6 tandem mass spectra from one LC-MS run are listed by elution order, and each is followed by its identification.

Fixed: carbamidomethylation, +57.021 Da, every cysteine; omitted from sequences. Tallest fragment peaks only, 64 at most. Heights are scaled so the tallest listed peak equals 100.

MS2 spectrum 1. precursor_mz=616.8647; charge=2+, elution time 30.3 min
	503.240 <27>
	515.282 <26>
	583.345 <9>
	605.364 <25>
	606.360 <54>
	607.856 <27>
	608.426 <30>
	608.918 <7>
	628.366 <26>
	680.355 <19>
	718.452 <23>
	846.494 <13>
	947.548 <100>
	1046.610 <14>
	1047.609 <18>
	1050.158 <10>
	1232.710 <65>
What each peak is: 515.28 [b6], 605.36 [y6], 607.86 [prec-H2O++], 628.37 [b7], 718.45 [y7], 846.49 [y9], 947.55 [y10], 1046.61 [y11], 1047.61 [y11 M+1]
Candidate sequences:
* SVVTGAISSVKGK - very likely, 90%
PTMs: none; Molecular formula: C53H97N15O18; Theoretical neutral mass: 1231.7136 Da; Mass error: +1.0 ppm; Matched intensity: 55%; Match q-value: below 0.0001

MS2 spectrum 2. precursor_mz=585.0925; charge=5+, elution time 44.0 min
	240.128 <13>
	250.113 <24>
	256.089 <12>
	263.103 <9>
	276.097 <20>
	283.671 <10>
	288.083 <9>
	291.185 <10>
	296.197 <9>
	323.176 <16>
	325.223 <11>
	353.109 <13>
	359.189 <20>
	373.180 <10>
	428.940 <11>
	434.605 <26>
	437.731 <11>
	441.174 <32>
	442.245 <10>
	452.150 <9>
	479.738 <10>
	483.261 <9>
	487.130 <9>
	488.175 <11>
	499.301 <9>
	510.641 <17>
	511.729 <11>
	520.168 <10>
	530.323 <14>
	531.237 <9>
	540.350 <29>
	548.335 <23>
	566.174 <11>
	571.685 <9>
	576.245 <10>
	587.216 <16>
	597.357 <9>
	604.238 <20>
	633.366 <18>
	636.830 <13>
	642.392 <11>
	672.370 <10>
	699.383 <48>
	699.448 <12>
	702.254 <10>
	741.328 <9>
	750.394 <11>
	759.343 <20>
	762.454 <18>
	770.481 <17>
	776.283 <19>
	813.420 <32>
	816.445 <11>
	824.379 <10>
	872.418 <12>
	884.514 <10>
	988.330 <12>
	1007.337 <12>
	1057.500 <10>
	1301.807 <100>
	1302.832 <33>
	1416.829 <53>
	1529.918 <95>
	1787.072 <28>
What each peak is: 288.08 [internal GDD], 325.22 [internal KPV], 434.61 [y12+++], 441.17 [b3], 510.64 [y14+++], 540.35 [y5], 548.34 [y15+++], 576.25 [a4], 587.22 [b4-NH3], 604.24 [b4], 642.39 [y12-H2O++], 776.28 [b6], 988.33 [b8-H2O], 1301.81 [y12], 1416.83 [y13], 1529.92 [y14], 1787.07 [y17]
Candidate sequences:
* NYYYGDDDEGSIIDPSRPKPVPAKPK - very likely, 90%
PTMs: none; Molecular formula: C131H197N33O43; Theoretical neutral mass: 2920.4243 Da; Mass error: +0.6 ppm; Matched intensity: 44%; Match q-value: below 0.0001

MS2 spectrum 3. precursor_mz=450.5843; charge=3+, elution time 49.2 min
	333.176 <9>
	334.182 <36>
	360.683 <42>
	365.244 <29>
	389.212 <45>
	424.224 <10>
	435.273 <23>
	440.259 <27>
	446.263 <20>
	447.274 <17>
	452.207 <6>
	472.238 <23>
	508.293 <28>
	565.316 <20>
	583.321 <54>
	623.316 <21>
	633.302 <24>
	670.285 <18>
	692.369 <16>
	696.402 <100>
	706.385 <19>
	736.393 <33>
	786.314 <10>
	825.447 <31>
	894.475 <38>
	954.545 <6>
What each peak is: 333.18 [y3], 389.21 [y11+++], 440.26 [y8-NH3++], 446.26 [y4], 565.32 [y5-H2O], 583.32 [y5], 696.40 [y6]
Candidate sequences:
* IAPDGSIIHIGEK - very likely, 90%
PTMs: none; Molecular formula: C60H100N16O19; Theoretical neutral mass: 1348.7351 Da; Mass error: -3.0 ppm; Matched intensity: 39%; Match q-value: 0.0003

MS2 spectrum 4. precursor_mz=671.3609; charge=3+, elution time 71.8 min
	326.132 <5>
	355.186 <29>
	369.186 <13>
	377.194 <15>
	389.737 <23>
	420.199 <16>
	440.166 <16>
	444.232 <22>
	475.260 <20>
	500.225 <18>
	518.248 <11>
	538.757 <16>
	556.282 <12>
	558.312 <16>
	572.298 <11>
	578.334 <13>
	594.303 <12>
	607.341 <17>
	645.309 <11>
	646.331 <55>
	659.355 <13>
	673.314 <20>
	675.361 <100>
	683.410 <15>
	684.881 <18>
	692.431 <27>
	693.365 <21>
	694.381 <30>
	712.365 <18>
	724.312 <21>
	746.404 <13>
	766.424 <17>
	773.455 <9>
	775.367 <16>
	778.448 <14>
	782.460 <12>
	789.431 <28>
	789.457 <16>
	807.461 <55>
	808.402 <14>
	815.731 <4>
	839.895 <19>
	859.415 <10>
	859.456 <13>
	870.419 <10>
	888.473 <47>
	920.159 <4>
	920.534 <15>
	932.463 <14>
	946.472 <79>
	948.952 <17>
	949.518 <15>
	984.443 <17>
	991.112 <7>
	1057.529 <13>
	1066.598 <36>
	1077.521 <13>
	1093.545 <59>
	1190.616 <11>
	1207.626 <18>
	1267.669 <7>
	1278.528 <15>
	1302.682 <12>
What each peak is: 500.23 [internal SFQH], 538.76 [y9-NH3++], 646.33 [y5], 675.36 [b7-H2O], 693.37 [b7], 789.43 [b8-NH3], 859.46 [y7], 888.47 [y16++], 946.47 [y8], 1066.60 [b10], 1093.55 [y9], 1267.67 [b12], 1302.68 [y11-NH3]
Candidate sequences:
* HVGAIQSLLFSNVSFQHK - very likely, 90%
PTMs: none; Molecular formula: C92H142N26O25; Theoretical neutral mass: 2011.0639 Da; Mass error: -1.5 ppm; Matched intensity: 38%; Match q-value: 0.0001

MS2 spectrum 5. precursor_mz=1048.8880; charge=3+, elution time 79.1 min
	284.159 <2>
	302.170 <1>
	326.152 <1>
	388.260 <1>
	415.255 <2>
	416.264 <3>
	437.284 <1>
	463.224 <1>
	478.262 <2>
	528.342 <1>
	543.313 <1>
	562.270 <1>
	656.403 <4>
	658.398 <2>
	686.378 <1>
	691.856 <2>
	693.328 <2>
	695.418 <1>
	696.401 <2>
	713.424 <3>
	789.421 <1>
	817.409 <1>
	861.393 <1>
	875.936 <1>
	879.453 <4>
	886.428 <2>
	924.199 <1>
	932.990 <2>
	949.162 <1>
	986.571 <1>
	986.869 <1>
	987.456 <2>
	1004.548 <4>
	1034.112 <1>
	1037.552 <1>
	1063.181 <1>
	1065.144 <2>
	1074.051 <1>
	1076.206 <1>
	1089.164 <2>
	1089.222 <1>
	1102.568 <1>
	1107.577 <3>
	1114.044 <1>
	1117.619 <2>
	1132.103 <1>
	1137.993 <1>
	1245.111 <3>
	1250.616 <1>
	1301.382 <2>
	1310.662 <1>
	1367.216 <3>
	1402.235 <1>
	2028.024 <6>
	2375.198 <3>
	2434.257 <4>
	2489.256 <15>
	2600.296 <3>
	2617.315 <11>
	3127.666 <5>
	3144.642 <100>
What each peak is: 284.16 [b3-H2O], 302.17 [b3], 415.26 [b4], 528.34 [b5], 656.40 [b6], 686.38 [y6], 695.42 [b7-H2O], 696.40 [b7-NH3], 713.42 [b7], 817.41 [y7], 1004.55 [b10], 1117.62 [b11], 1245.11 [y23++], 2028.02 [y18], 2375.20 [y21], 2489.26 [y23], 2600.30 [y24-NH3], 2617.32 [y24], 3144.64 [prec]
Candidate sequences:
* TSLLLQGGYALGDVPLTHLYNTMPNNLTK - very likely, 90%
PTMs: none; Molecular formula: C141H226N36O43S; Theoretical neutral mass: 3143.6325 Da; Mass error: +3.1 ppm; Matched intensity: 70%; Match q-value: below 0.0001

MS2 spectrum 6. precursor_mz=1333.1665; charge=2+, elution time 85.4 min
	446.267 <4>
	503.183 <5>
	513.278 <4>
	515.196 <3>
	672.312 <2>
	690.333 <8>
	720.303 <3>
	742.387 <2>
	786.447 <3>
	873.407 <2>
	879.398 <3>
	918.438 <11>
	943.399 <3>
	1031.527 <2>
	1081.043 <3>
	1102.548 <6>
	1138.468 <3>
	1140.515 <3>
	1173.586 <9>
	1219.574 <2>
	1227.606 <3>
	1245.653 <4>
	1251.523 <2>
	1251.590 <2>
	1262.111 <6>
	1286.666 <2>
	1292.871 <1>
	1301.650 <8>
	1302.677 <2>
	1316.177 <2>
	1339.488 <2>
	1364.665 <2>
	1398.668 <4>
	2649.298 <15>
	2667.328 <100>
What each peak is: 446.27 [y4], 672.31 [y6-H2O], 690.33 [y6], 918.44 [y8], 1031.53 [y9], 1081.04 [y19++], 1102.55 [y10], 1173.59 [y11], 1251.59 [b10], 1301.65 [y12], 1364.67 [b11]
Candidate sequences:
* IVYENEEFNLLQAALDIEDGLEK - very likely, 90%
PTMs: none; Molecular formula: C119H185N27O42; Theoretical neutral mass: 2664.3170 Da; Mass error: +0.5 ppm; Matched intensity: 25%; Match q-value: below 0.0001

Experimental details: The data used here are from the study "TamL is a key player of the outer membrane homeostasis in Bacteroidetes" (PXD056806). Sample organism: Flavobacterium johnsoniae. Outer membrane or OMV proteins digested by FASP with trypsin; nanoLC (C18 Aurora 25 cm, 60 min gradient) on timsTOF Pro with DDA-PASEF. Conditions of this sample: medium: CYE medium. Enzyme used for proteolysis: trypsin. MS instrument: timsTOF Pro.